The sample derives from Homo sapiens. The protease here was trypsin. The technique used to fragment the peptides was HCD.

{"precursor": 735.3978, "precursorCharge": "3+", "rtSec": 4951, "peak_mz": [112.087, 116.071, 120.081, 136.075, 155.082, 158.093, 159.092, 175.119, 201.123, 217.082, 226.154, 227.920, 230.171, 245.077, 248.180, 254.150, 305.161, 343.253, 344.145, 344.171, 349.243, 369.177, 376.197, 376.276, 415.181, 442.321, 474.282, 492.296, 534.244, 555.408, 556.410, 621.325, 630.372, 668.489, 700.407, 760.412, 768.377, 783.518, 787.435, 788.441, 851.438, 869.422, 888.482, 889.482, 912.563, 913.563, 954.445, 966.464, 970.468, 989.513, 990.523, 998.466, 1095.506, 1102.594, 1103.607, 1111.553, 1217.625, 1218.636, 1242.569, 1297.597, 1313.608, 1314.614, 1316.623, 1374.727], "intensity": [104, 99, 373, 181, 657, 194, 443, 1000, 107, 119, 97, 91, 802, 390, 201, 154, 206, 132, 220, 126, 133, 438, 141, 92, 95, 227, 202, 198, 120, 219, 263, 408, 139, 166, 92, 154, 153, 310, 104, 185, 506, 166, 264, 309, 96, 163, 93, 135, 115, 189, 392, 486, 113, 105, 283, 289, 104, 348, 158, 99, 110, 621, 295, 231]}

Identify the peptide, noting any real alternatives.
[TMT6plex]-IVILDEADSMTSAAQAALR (confident, 99%)

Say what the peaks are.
{"112.087": "immonium R-NH3", "158.093": "y1-NH3", "175.119": "y1", "230.171": "whole tag", "343.253": "b1", "442.321": "b2", "555.408": "b3", "668.489": "b4", "700.407": "y7", "783.518": "b5", "787.435": "y8", "888.482": "y9", "912.563": "b6", "1102.594": "prec++"}

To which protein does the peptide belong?
Replication factor C subunit 4 (RFC4, P35249), residues 146 to 164.

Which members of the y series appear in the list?
y1, y7, y8 and y9.

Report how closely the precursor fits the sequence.
Theoretical m/z 735.3980; mass error -0.3 ppm.